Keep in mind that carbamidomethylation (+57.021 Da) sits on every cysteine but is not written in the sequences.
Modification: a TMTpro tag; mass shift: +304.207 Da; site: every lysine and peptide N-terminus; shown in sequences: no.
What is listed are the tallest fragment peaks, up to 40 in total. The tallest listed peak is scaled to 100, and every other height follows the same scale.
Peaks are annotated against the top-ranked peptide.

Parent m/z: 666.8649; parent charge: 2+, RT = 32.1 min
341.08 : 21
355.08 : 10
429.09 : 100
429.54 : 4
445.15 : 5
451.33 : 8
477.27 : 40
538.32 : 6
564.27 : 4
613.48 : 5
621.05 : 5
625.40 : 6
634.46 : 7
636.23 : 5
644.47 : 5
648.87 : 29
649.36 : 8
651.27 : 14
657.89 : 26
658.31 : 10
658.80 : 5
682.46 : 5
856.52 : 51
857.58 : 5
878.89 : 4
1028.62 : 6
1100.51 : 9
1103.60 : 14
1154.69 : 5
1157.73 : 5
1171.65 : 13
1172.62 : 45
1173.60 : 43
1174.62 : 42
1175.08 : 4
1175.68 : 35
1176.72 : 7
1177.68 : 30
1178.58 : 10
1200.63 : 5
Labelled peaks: y1 at 451.33; y2 at 538.32; y3 at 625.40; y4 at 682.46; y6 at 856.52; y6²⁺ at 429.09; b2 at 477.27; b3 at 564.27; b4 at 651.27; precursor-H2O²⁺ at 657.89; y6+i at 857.58
Suggested sequence: GDSSGSSK (99%)
Molecular formula: C42[13C]14H95N11[15N]4O21 | Calculated mass: 1331.7178 Da | Error: -1.9 ppm | Bond coverage: 6 of 7 | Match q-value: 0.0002 | Protein: R3H domain-containing protein 1 (R3HDM1, Q15032) | Location: 391-398 | Protein's organism: Homo sapiens | Residues whose order the peaks leave open: G1-D2

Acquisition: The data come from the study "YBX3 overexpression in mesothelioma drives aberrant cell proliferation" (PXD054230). organism=Homo sapiens. Experimental condition: material: cultured cells; extract: OOPS interface (RNA-bound proteins); mixed conditions: mesothelioma patient-derived cell lines 7T, 8T, 13T and healthy primary control cells. The enzyme used for digestion was trypsin. Data were collected with CID fragmentation on Orbitrap Fusion Lumos. Low-resolution MS/MS; allow 0.5 m/z on fragment masses.